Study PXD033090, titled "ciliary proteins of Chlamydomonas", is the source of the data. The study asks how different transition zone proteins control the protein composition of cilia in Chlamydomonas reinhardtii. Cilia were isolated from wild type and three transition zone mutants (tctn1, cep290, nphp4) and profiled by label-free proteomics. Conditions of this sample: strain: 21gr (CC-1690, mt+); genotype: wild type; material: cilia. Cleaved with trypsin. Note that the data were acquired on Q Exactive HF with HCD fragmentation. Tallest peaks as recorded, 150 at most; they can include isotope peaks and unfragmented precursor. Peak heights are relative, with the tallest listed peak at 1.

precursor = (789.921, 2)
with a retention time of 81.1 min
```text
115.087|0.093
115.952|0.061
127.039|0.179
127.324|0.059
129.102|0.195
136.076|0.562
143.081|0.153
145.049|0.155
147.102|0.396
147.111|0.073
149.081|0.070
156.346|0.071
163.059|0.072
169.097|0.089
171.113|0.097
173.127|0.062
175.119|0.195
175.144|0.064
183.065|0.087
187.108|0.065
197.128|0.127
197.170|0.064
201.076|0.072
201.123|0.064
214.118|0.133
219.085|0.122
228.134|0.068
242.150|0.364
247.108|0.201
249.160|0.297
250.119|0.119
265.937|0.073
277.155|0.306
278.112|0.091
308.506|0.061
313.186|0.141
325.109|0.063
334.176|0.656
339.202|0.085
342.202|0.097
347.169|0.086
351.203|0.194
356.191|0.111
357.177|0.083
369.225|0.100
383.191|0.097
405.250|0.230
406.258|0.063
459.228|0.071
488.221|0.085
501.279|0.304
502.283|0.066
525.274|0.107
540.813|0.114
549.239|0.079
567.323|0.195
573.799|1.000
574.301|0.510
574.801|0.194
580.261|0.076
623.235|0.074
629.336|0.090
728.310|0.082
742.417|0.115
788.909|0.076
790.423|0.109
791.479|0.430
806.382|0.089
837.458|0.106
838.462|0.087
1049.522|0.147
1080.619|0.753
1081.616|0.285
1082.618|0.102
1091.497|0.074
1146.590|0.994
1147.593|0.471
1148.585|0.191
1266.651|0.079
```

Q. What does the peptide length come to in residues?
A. Residue count: 15.

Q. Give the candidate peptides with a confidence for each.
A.
* IYGVPPDAAQPTPPR | very high, 99%

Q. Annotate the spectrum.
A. 115.09 [internal AA-CO], 136.08 [immonium Y], 143.08 [internal AA], 175.12 [y1], 197.13 [internal VP], 249.16 [a2], 277.16 [b2], 334.18 [b3], 351.20 [internal GVPP], 369.23 [y3], 525.27 [y10++], 567.32 [y5], 573.80 [y11++], 574.30 [y11++ 13C], 574.80 [y11++ 13C2], 837.46 [y8], 838.46 [y8 13C], 1146.59 [y11], 1147.59 [y11 13C]

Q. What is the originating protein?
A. Uncharacterized protein (CHLRE_01g022750v5, A0A2K3E663), residues 2057 to 2071.